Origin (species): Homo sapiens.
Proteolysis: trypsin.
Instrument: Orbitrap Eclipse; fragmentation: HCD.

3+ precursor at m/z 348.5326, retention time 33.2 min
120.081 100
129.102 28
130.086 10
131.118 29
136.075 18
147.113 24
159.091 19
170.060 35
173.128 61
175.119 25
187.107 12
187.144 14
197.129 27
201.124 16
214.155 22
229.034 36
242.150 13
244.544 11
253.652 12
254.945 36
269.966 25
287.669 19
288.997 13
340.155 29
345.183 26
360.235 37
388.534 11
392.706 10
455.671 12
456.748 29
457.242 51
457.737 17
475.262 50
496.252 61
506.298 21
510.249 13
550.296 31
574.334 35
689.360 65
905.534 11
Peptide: LQIDVDGRK [99%]
Molecular formula: C44H78N14O15
Precursor error: -1.1 ppm
Intensity explained: 37%
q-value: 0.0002
Source protein: RNA cytosine C(5)-methyltransferase NSUN2 (NSUN2, Q08J23)
Protein's organism: Homo sapiens
Order not shown by the fragments: L1-Q2, G7-R8
Fragment matches:
y6	689.360
y8-NH3++	457.242
y4	475.262
y3	360.235
y5	574.334
y8-H2O++	456.748
y1-H2O	129.102
y6++	345.183
y1	147.113
a2	214.155
y5++	287.669
b2	242.150
y1-NH3	130.086